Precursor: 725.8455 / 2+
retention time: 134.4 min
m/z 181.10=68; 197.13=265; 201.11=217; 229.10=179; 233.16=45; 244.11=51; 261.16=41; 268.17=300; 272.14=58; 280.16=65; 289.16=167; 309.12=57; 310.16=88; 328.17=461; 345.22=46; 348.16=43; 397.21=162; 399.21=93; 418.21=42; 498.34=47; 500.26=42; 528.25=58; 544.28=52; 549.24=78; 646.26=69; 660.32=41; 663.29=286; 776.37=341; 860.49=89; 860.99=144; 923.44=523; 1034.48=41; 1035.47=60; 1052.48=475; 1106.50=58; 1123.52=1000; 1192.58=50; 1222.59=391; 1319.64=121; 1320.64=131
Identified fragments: 289.16 -> y2, 418.21 -> y3, 549.24 -> y4, 663.29 -> y5, 776.37 -> y6, 923.44 -> y7, 1052.48 -> y8, 1123.52 -> y9, 1222.59 -> y10, 1319.64 -> y11, 660.32 -> y11^2+, 229.10 -> b2, 328.17 -> b3, 399.21 -> b4, 528.25 -> b5, 272.14 -> y2-NH3, 646.26 -> y5-NH3, 1034.48 -> y8-H2O, 1106.50 -> y9-NH3, 310.16 -> b3-H2O, 201.11 -> a2, 500.26 -> a5, 197.13 -> int. PV, 233.16 -> int. FL-CO, 261.16 -> int. FL, 268.17 -> int. PVA, 348.16 -> int. AEF, 397.21 -> int. PVAE, 544.28 -> int. PVAEF, 1320.64 -> y11 isotope
Sequence: MPVAEFLNMENR
Conf.: 0.99
Molecular formula: C62H99N17O19S2; Theoretical neutral mass: 1449.6745 Da; Mass error: +1.4 ppm; Intensity explained: 90%; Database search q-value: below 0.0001; Protein match: Pyruvate flavodoxin/ferrodoxin oxidoreductase (nifJ, Q8KC02); Taxon: Chlorobaculum tepidum; Neutral mass: 1449.676 Da

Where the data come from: The biological source of the sample is Chlorobaculum tepidum TLS. Lysis in S-TRAP buffer, TCEP/IAA, S-TRAP digestion, C18 desalting; nanoLC (C18, 45 min gradient for globules, 180 min for cells) on Orbitrap Fusion Lumos, DDA, HCD. The digestion used trypsin. Fragmentation by HCD.